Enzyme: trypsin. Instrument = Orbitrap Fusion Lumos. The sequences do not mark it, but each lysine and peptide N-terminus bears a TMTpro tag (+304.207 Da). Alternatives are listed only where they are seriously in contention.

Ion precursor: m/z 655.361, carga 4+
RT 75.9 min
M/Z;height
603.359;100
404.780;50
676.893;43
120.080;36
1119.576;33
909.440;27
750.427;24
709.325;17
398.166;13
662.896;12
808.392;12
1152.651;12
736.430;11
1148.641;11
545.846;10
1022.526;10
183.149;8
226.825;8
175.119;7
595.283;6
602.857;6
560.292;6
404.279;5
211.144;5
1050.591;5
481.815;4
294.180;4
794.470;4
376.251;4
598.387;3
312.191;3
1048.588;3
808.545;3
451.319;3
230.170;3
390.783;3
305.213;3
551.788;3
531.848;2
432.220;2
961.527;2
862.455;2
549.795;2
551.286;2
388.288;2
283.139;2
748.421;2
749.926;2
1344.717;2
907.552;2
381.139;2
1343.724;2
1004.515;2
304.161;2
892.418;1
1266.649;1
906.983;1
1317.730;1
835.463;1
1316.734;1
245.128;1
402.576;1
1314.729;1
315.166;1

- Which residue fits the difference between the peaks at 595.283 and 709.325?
  gap=114.042; residue=asparagine (N); residue mass=114.043

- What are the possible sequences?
  1. AKPGQDFFPLTVNYQER (confidence 0.99)

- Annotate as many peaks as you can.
  120.080 [F immonium], 175.119 [y1], 183.149 [internal PL-CO], 211.144 [internal PL], 245.128 [internal FP], 283.139 [internal PGQ], 294.180 [internal PLT-H2O], 304.161 [y2], 305.213 [intact tag], 312.191 [internal PLT], 315.166 [internal TVN], 376.251 [b1], 398.166 [internal PGQD], 404.780 [b2^2+], 432.220 [y3], 481.815 [b4^2+], 545.846 [b5^2+], 551.286 [y9-H2O^2+], 551.788 [y9-H2O^2+ iso1], 560.292 [y9^2+], 595.283 [y4], 603.359 [b6^2+], 676.893 [b7^2+], 709.325 [y5], 750.427 [b8^2+], 808.392 [y6], 808.545 [b2], 892.418 [y7-NH3], 909.440 [y7], 1004.515 [y8-H2O], 1022.526 [y8], 1119.576 [y9], 1266.649 [y10]

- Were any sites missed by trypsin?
  There are none.